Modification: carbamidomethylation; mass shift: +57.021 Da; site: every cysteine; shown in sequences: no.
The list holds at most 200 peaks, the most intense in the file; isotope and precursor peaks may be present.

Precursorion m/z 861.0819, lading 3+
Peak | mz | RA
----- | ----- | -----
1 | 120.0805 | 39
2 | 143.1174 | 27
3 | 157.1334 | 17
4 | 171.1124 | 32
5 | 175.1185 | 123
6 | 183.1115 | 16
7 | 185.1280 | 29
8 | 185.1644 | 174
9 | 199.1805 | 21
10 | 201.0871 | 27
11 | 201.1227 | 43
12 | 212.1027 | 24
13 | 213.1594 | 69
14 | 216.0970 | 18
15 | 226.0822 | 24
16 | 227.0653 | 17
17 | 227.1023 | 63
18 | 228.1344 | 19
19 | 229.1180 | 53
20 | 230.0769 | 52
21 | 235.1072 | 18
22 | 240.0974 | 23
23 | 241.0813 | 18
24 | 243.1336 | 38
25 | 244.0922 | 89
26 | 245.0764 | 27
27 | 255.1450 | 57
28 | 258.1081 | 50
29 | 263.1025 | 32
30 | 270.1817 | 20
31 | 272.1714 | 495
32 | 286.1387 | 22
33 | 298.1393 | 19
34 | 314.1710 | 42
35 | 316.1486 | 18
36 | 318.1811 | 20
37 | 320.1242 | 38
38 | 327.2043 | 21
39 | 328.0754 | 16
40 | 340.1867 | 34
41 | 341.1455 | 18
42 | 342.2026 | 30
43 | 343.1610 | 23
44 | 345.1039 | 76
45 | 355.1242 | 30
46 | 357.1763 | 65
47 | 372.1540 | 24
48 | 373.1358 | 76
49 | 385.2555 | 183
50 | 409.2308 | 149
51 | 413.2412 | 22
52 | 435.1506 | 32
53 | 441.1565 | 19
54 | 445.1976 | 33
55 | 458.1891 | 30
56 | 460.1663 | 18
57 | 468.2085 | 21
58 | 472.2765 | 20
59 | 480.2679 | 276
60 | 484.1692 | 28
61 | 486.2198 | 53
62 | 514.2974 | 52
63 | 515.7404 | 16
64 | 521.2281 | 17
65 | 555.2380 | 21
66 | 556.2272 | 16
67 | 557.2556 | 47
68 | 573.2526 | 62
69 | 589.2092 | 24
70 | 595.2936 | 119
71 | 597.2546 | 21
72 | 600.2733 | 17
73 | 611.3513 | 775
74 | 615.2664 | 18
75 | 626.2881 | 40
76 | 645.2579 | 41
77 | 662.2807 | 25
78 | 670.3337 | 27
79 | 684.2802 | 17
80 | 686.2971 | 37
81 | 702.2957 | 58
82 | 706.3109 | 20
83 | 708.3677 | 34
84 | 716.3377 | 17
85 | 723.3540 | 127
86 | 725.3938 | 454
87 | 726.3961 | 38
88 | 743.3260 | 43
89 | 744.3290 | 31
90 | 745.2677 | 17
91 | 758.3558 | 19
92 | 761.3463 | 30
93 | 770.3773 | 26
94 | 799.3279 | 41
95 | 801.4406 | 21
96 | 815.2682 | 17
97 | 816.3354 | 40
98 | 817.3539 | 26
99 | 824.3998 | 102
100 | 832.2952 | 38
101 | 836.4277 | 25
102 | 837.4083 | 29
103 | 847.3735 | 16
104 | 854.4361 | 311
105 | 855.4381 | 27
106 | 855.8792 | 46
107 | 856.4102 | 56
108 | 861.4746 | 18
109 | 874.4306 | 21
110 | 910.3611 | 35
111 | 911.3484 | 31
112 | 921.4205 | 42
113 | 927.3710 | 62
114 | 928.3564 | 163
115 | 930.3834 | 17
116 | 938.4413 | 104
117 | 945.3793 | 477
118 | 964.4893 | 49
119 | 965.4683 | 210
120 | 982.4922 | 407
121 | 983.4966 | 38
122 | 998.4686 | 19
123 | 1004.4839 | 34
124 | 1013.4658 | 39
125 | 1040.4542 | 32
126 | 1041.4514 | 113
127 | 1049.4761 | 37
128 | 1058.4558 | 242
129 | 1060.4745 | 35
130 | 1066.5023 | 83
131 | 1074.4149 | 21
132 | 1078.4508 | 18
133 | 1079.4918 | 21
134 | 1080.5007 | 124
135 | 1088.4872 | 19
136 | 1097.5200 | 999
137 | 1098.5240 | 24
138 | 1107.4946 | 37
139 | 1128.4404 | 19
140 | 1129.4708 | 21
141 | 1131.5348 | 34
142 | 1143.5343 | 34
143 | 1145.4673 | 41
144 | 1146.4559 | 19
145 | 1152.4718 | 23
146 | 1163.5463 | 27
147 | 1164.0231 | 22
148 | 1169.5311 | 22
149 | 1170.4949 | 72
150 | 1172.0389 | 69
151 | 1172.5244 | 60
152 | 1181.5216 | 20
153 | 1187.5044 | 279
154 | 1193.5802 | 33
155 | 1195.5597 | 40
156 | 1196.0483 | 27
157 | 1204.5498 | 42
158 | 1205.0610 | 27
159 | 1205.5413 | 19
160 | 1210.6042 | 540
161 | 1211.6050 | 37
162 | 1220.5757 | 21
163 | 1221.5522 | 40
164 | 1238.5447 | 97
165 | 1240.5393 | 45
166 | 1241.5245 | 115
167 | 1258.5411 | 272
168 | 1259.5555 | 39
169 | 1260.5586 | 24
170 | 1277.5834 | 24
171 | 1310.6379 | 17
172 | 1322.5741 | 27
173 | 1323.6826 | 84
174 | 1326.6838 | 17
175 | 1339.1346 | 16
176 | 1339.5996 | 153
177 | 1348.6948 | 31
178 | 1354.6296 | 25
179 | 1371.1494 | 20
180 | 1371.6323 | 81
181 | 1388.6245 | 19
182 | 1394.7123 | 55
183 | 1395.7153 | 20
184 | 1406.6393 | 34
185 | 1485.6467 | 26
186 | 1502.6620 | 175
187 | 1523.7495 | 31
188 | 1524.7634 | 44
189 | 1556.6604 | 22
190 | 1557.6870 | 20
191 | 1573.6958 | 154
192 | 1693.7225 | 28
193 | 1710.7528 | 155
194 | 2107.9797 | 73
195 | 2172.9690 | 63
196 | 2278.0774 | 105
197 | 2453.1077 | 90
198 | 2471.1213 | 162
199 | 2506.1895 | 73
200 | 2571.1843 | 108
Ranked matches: {"LSDEQENEIEALLDQENPELPR": "99%"}
Modified residues: none | Intensity explained: 60% | Organism: Staphylococcus aureus | Observed mass: 2580.224 Da | Residues whose order the peaks leave open: L1-S2, E4-Q5
Marked peaks:
| m/z | ion |
|---|---|
| 175.12 | y1 |
| 272.17 | y2 |
| 385.26 | y3 |
| 514.30 | y4 |
| 611.35 | y5 |
| 725.39 | y6 |
| 854.44 | y7 |
| 982.49 | y8 |
| 1097.52 | y9 |
| 1210.60 | y10 |
| 1323.68 | y11 |
| 201.12 | b2 |
| 316.15 | b3 |
| 573.25 | b5 |
| 702.30 | b6 |
| 816.34 | b7 |
| 945.38 | b8 |
| 1058.46 | b9 |
| 1187.50 | b10 |
| 1258.54 | b11 |
| 1371.63 | b12 |
| 255.15 | y2-NH3 |
| 708.37 | y6-NH3 |
| 836.43 | y7-H2O |
| 837.41 | y7-NH3 |
| 964.49 | y8-H2O |
| 965.47 | y8-NH3 |
| 1080.50 | y9-NH3 |
| 1193.58 | y10-NH3 |
| 183.11 | b2-H2O |
| 298.14 | b3-H2O |
| 555.24 | b5-H2O |
| 556.23 | b5-NH3 |
| 684.28 | b6-H2O |
| 927.37 | b8-H2O |
| 928.36 | b8-NH3 |
| 1040.45 | b9-H2O |
| 1240.54 | b11-H2O |
| 1241.52 | b11-NH3 |
| 1710.75 | b15-NH3 |
| 157.13 | internal AL-CO |
| 185.13 | internal AL |
| 201.09 | internal EA |
| 212.10 | internal NP |
| 216.10 | internal EN-CO |
| 226.08 | internal EN-H2O |
| 227.07 | internal DE-H2O |
| 227.10 | internal PE |
| 229.12 | internal LD |
| 240.10 | internal EQ-H2O |
| 243.13 | internal EI |
| 244.09 | internal EN |
| 245.08 | internal DE |
| 258.11 | internal EQ |
| 314.17 | internal IEA |
| 340.19 | internal PEL |
| 341.15 | internal ENP |
| 342.20 | internal LLD |
| 355.12 | internal DEQ-H2O |
| 357.18 | internal NEI |
| 372.15 | internal QEN |
| 373.14 | internal DEQ |
| 413.24 | internal ALLD |
| 460.17 | internal SDEQ |
| 486.22 | internal ENEI |
| 726.40 | y6 iso1 |
| 855.44 | y7 iso1 |
| 983.50 | y8 iso1 |
| 1098.52 | y9 iso1 |
| 1211.61 | y10 iso1 |
| 1259.56 | b11 iso1 |
| 1260.56 | b11 iso2 |

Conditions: Organism: Staphylococcus aureus. The sample was digested using trypsin. Instrument = Orbitrap Fusion Lumos.